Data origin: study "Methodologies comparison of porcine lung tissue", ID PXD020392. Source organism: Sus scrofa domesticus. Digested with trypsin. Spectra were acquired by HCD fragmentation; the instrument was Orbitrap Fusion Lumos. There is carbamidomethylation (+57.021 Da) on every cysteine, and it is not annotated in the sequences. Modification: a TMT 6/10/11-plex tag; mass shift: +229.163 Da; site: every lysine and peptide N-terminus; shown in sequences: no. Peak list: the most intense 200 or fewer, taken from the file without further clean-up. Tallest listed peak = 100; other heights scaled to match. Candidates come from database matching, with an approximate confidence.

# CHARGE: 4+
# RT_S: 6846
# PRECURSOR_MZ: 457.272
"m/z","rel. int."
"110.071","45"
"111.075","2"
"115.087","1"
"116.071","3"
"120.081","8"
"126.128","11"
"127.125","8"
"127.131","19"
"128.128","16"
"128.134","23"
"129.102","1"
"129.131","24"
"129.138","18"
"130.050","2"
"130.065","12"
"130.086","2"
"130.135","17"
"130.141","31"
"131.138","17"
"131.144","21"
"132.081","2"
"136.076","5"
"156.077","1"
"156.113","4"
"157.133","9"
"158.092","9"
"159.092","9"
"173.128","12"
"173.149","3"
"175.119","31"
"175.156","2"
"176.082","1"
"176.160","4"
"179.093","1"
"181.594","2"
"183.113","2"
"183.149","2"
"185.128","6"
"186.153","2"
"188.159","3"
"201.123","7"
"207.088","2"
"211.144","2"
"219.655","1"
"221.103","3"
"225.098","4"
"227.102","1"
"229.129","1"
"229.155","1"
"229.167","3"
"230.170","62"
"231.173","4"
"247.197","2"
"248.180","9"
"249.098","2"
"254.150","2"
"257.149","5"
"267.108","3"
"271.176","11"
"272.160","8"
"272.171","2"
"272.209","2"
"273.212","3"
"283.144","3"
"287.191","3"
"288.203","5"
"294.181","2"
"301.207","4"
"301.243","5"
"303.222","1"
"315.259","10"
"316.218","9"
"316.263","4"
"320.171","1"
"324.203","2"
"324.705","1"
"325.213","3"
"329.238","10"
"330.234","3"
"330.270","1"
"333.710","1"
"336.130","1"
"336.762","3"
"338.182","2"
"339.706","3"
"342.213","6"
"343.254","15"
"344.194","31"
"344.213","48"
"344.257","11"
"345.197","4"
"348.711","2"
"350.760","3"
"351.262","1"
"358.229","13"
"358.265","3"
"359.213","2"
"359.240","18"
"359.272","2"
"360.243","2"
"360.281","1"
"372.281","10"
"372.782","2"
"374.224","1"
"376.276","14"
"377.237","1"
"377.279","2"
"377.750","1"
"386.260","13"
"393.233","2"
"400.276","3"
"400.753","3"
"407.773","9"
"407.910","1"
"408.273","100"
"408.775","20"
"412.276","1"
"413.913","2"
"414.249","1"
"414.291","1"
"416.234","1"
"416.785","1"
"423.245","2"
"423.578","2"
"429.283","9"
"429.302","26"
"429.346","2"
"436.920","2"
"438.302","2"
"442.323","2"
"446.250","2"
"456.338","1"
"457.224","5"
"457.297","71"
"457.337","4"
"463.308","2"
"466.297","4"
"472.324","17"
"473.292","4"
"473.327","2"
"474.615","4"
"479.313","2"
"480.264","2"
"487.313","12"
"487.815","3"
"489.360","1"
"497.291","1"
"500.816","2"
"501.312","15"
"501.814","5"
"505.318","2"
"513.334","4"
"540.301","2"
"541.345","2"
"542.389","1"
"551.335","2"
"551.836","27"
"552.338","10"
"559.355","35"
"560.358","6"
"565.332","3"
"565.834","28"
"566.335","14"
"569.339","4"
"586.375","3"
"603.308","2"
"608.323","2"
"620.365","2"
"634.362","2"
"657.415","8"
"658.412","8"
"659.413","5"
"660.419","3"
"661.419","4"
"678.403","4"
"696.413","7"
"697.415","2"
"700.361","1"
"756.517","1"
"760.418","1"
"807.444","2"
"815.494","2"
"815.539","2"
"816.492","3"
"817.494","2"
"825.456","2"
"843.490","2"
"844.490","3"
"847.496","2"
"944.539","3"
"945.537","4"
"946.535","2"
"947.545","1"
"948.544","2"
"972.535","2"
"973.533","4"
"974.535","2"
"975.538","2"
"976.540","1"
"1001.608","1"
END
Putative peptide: LKDWEHSIALR - high
Mods: only the fixed ones
Calculated monoisotopic mass: 1825.0616 Da
Share of listed intensity explained: 55%
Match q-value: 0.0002
Measured neutral mass: 1825.059 Da
Fragment ions:
| m/z | ion |
|---|---|
| 110.071 | H immonium |
| 111.075 | H immonium M+1 |
| 126.128 | reporter |
| 127.125 | reporter |
| 127.131 | reporter |
| 128.128 | reporter |
| 128.134 | reporter |
| 129.131 | reporter |
| 129.138 | reporter |
| 130.135 | reporter |
| 130.141 | reporter |
| 131.138 | reporter |
| 131.144 | reporter |
| 157.133 | internal-IA-28 |
| 158.092 | y1-17 |
| 159.092 | W immonium |
| 173.128 | internal-SI-28 |
| 175.119 | y1 |
| 183.113 | internal-SI-18 |
| 185.128 | internal-IA |
| 201.123 | internal-SI |
| 207.088 | internal-HS-18 |
| 225.098 | internal-HS |
| 230.170 | intact tag |
| 231.173 | intact tag M+1 |
| 249.098 | internal-EH-18 |
| 254.150 | internal-SIA-18 |
| 267.108 | internal-EH |
| 271.176 | y2-17 |
| 272.160 | internal-SIA |
| 288.203 | y2 |
| 315.259 | a1 |
| 316.263 | a1 M+1 |
| 320.171 | internal-HSI-18 |
| 338.182 | internal-HSI |
| 339.706 | y6-18(2+) |
| 342.213 | y3-17 |
| 343.254 | b1 |
| 348.711 | y6(2+) |
| 350.760 | b2(2+) |
| 351.262 | b2(2+) M+1 |
| 359.240 | y3 |
| 360.243 | y3 M+1 |
| 408.273 | b3(2+) |
| 408.775 | b3(2+) M+1 |
| 423.245 | b6(3+) |
| 423.578 | b6(3+) M+1 |
| 472.324 | y4 |
| 473.292 | internal-KD |
| 473.327 | y4 M+1 |
| 501.312 | b4(2+) |
| 501.814 | b4(2+) M+1 |
| 541.345 | y5-18 |
| 559.355 | y5 |
| 560.358 | y5 M+1 |
| 565.834 | b5(2+) |
| 566.335 | b5(2+) M+1 |
| 634.362 | b6(2+) |
| 678.403 | y6-18 |
| 696.413 | y6 |
| 697.415 | y6 M+1 |
| 807.444 | y7-18 |
| 815.539 | b3 |
| 825.456 | y7 |
| 1001.608 | b4 |